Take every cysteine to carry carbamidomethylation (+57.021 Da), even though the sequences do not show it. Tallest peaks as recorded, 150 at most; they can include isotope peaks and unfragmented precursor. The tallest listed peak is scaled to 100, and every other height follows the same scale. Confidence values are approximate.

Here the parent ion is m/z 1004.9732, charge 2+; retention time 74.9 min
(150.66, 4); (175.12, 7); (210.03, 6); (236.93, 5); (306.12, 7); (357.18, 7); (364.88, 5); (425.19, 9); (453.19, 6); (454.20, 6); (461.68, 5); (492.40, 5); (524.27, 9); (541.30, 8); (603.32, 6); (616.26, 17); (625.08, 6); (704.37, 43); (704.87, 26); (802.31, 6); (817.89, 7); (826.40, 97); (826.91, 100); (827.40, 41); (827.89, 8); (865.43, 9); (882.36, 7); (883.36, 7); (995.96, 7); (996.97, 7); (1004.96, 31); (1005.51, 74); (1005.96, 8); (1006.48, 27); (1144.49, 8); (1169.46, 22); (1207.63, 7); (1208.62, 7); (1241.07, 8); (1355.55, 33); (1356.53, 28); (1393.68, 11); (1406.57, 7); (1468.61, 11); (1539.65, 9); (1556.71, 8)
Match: Q(-nh3)GHFYGETAAVYVAVEER, 35%
Fragment annotation: 175.12 -> y1+, 306.12 -> b3+, 425.19 -> a4+, 453.19 -> b4+, 603.32 -> y5+, 616.26 -> b5+, 802.31 -> b7+, 865.43 -> y7+, 995.96 -> prec-H2O++, 1144.49 -> b11+, 1207.63 -> y11+, 1208.62 -> y11+ 13C, 1393.68 -> y13+

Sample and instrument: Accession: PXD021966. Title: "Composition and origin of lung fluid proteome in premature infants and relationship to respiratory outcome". Species of origin: Homo sapiens. Global proteomics of tracheal aspirate and plasma from intubated extremely premature infants with lung injury, to find the composition and origin of lung fluid proteins and candidate biomarkers of later respiratory outcome. This deposit contains tracheal aspirate and plasma runs from different infants. Sample conditions: material: tracheal aspirate; clinical group: intubated premature infant with lung injury. enzyme=trypsin. The peptide ions were fragmented by HCD; the mass spectrometer was Q Exactive.